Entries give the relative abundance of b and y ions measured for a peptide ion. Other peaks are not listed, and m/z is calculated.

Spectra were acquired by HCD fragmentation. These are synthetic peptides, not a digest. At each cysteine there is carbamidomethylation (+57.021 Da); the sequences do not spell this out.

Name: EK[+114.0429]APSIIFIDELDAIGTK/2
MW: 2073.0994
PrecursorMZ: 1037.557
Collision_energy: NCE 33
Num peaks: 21
147.113 4 y1
305.182 23 y3
372.188 42 b2
418.266 14 y4
443.225 100 b3
489.303 18 y5
604.330 17 y6
717.414 14 y7
740.394 10 b6
816.448 11 y15(2+)
846.457 19 y8
851.967 6 y16(2+)
961.484 43 y9
1000.546 7 b8
1074.568 34 y10
1221.636 80 y11
1334.720 50 y12
1447.804 10 y13
1534.836 11 y14
1631.889 88 y15
1702.926 19 y16

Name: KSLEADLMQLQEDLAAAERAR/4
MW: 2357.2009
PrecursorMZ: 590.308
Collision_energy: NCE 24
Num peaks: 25
175.119 1 y1
372.709 2 y7(2+)
379.208 4 b7(2+)
410.546 5 y11(3+)
429.251 5 y8(2+)
444.728 7 b8(2+)
448.241 13 y12(3+)
458.261 2 b4
486.765 14 y9(2+)
490.927 9 y13(3+)
508.758 19 b9(2+)
534.607 9 y14(3+)
551.286 47 y10(2+)
565.300 7 b10(2+)
615.315 100 y11(2+)
629.329 3 b11(2+)
644.325 21 b6
671.857 85 y12(2+)
693.850 2 b12(2+)
735.887 56 y13(2+)
757.409 52 b7
801.407 10 y14(2+)
888.450 20 b8
1016.508 18 b9
1129.592 2 b10

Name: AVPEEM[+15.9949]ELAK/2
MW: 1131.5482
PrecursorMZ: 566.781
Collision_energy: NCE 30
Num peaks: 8
147.113 3 y1
171.113 4 b2
218.150 2 y2
481.729 100 y8(2+)
607.312 2 y5
736.355 7 y6
865.397 7 y7
962.450 15 y8

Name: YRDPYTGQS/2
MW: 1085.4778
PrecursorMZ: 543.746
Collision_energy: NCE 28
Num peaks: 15
106.050 10 y1
234.108 15 y2
291.130 7 y3
320.172 10 b2
392.178 8 y4
398.685 25 b6(2+)
427.196 9 b7(2+)
435.199 31 b3
491.225 10 b8(2+)
532.251 8 b4
695.315 100 b5
767.321 15 y7
796.362 90 b6
853.384 55 b7
981.442 24 b8

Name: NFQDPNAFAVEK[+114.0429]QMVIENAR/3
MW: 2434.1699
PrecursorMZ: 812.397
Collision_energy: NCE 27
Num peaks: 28
175.119 4 y1
246.156 4 y2
262.119 24 b2
360.199 10 y3
390.177 14 b3
489.242 25 y4
505.204 13 b4
601.819 10 y9(2+)
602.326 35 y5
666.340 8 y10(2+)
701.394 31 y6
715.875 6 y11(2+)
738.349 4 b12(2+)
751.393 7 y12(2+)
787.337 4 b7
824.927 13 y13(2+)
832.435 27 y7
860.446 5 y14(2+)
960.493 30 y8
965.994 100 y16(2+)
1023.507 42 y17(2+)
1087.537 30 y18(2+)
1104.511 4 b10
1202.631 10 y9
1331.674 18 y10
1430.742 10 y11
1501.779 11 y12
1648.848 4 y13

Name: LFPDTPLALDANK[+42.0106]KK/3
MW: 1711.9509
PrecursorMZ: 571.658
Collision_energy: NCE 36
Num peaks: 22
147.113 11 y1
261.160 23 b2
275.208 12 y2
315.700 12 y5(2+)
373.214 11 y6(2+)
429.756 14 y7(2+)
445.313 14 y3
465.274 18 y8(2+)
521.816 11 y9(2+)
559.356 18 y4
570.343 99 y10(2+)
620.867 23 y11(2+)
630.393 61 y5
678.380 4 y12(2+)
726.906 21 y13(2+)
745.420 92 y6
858.504 71 y7
929.541 95 y8
1042.625 32 y9
1139.678 100 y10
1240.726 13 y11
1355.753 3 y12

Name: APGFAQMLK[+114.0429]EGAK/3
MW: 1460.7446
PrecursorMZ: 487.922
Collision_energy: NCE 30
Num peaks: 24
147.113 18 y1
169.097 12 b2
218.150 4 y2
226.119 4 b3
275.171 26 y3
323.680 4 y5(2+)
373.187 22 b4
380.222 10 y6(2+)
404.214 39 y4
444.224 13 b5
445.742 5 y7(2+)
509.771 3 y8(2+)
529.776 1 b9(2+)
545.290 7 y9(2+)
572.283 29 b6
618.824 7 y10(2+)
646.352 100 y5
695.861 24 y12(2+)
703.323 17 b7
759.436 52 y6
816.407 5 b8
890.476 30 y7
1018.535 7 y8
1089.572 7 y9

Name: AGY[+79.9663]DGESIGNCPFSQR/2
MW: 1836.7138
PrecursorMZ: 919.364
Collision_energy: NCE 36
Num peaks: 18
129.066 2 b2
175.119 22 y1
303.178 4 y2
372.096 27 b3
390.210 18 y3
487.122 25 b4
537.278 4 y4
544.144 3 b5
634.331 56 y5
673.187 4 b6
760.219 3 b7
794.361 19 y6
908.404 17 y7
965.426 100 y8
1078.510 27 y9
1165.542 47 y10
1294.584 4 y11
1351.606 13 y12

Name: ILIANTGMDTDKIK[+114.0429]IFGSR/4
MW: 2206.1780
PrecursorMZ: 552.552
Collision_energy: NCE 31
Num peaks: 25
175.119 4 y1
227.175 46 b2
319.172 16 y3
340.259 7 b3
411.235 7 y6(2+)
411.297 3 b4
466.241 28 y4
467.777 2 y7(2+)
525.340 5 b5
531.825 11 y8(2+)
561.622 3 y14(3+)
579.325 23 y5
581.322 3 b15(3+)
589.338 14 y9(2+)
639.862 38 y10(2+)
649.352 4 b17(3+)
661.011 4 y17(3+)
683.409 7 b7
697.375 100 y11(2+)
762.896 31 y12(2+)
791.406 39 y13(2+)
821.463 20 y6
841.930 22 y14(2+)
898.952 29 y15(2+)
934.470 34 y16(2+)

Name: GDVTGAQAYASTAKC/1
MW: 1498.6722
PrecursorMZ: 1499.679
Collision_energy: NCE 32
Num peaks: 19
272.124 16 b3
307.143 81 y2
373.172 38 b4
378.181 35 y3
430.193 22 b5
479.228 33 y4
501.230 53 b6
566.260 80 y5
629.289 31 b7
637.297 100 y6
700.326 85 b8
800.361 81 y7
863.389 31 b9
871.398 38 y8
934.427 32 b10
999.456 28 y9
1127.515 22 y11
1228.563 18 y12
1327.631 16 y13

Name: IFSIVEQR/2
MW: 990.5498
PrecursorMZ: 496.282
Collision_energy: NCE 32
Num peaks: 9
175.119 5 y1
261.160 14 b2
303.178 11 y2
348.192 6 b3
432.220 8 y3
531.289 26 y4
644.373 13 y5
731.405 100 y6
878.473 23 y7

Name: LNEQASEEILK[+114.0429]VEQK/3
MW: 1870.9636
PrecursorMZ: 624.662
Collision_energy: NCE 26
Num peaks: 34
147.113 23 y1
228.134 79 b2
275.171 27 y2
357.177 35 b3
373.214 18 y5(2+)
404.214 39 y3
429.756 45 y6(2+)
485.235 12 b4
486.298 18 y7(2+)
503.282 79 y4
550.819 7 y8(2+)
556.273 13 b5
615.340 9 y9(2+)
643.305 7 b6
658.856 35 y10(2+)
685.352 9 b11(2+)
694.375 60 y11(2+)
745.420 100 y5
758.404 34 y12(2+)
772.347 12 b7
799.407 3 b13(2+)
822.926 83 y13(2+)
858.504 87 y6
863.436 5 b14(2+)
879.947 61 y14(2+)
901.390 37 b8
971.588 22 y7
1014.474 17 b9
1100.631 13 y8
1127.558 5 b10
1229.674 5 y9
1316.706 12 y10
1369.696 1 b11
1387.743 8 y11

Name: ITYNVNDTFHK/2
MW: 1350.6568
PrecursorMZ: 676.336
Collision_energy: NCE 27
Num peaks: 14
147.113 15 y1
215.139 52 b2
284.172 20 y2
487.738 15 y8(2+)
492.245 14 b4
532.288 18 y4
569.270 71 y9(2+)
619.794 75 y10(2+)
647.315 16 y5
761.358 76 y6
860.426 51 y7
974.469 74 y8
1137.532 100 y9
1238.580 34 y10